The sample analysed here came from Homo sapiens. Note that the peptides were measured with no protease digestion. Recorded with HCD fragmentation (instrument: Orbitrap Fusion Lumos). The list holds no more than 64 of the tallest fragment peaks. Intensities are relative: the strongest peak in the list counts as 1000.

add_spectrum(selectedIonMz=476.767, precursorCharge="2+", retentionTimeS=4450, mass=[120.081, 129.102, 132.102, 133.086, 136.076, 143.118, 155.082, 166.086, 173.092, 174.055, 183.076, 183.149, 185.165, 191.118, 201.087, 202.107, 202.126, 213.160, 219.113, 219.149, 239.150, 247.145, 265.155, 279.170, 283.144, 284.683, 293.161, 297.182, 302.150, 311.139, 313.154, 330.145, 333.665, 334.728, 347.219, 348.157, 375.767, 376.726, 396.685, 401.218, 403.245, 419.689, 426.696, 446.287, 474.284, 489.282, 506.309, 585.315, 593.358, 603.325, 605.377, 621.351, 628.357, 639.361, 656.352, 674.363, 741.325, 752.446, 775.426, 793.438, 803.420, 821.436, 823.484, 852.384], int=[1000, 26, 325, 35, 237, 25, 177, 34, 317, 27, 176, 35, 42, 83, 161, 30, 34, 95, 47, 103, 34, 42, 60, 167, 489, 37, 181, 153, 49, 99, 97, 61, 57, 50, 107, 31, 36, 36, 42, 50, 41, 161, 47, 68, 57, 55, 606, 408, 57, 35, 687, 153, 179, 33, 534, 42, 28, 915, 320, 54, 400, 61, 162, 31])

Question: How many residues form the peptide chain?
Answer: The peptide has 8 residues.

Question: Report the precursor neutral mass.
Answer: 951.519 Da, found by subtracting 1.00728 from the m/z and multiplying the difference by 2.

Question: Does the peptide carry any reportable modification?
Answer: No reportable modification.

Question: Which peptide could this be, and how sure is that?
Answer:
#1 EAFVRAFL	99%

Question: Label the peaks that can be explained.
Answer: 120.081 is immonium F, 132.102 is y1, 173.092 is a2, 183.076 is b2-18, 191.118 is int. AF-28, 201.087 is b2, 219.113 is int. AF, 219.149 is int. FV-28, 247.145 is int. FV, 279.170 is y2, 293.161 is b5-18^2+, 330.145 is b3-18, 348.157 is b3, 376.726 is y6^2+, 403.245 is int. FVR, 474.284 is int. AFVR, 489.282 is y4-17, 506.309 is y4, 585.315 is b5-18, 603.325 is b5, 605.377 is y5, 656.352 is b6-18, 674.363 is b6, 752.446 is y6, 793.438 is a7, 803.420 is b7-18, 821.436 is b7, 823.484 is y7

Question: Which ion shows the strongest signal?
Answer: The ion immonium F accounts for m/z 120.081: the immonium ion of phenylalanine.

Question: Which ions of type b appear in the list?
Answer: b2, b3, b5, b6 and b7.